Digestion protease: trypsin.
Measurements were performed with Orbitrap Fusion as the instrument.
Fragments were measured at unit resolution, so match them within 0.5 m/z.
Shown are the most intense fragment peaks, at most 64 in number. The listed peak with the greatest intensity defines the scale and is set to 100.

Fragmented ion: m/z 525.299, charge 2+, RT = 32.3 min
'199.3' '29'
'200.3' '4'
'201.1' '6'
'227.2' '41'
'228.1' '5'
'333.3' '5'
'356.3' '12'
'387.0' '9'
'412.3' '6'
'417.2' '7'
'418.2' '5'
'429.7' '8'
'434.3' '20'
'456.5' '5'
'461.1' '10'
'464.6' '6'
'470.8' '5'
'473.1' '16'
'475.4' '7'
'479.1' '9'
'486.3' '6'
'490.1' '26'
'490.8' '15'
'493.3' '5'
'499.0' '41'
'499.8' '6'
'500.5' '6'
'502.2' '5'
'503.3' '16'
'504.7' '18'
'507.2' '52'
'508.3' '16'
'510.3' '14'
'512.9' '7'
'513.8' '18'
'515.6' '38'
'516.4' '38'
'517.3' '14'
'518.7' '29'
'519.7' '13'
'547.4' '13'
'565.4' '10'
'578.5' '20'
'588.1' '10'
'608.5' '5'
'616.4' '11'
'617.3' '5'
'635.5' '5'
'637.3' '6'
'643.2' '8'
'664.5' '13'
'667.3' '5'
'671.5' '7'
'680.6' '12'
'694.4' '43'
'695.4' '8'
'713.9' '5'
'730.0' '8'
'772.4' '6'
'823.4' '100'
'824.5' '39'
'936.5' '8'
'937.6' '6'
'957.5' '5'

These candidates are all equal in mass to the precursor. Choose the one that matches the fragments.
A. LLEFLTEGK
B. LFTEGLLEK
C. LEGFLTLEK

Choice A (LLEFLTEGK). Matched b and y ions stand at 11 for A, 3 for B and 2 for C.

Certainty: 99%
Assignments:
333.3 y3
434.3 y4
547.4 y5
694.4 y6
823.4 y7
412.3 y7++
936.5 y8
227.2 b2
356.3 b3
503.3 b4
616.4 b5
417.2 y4-NH3
486.3 b4-NH3
199.3 a2
516.4 p-H2O++
617.3 b5 13C
695.4 y6 13C
824.5 y7 13C
937.6 y8 13C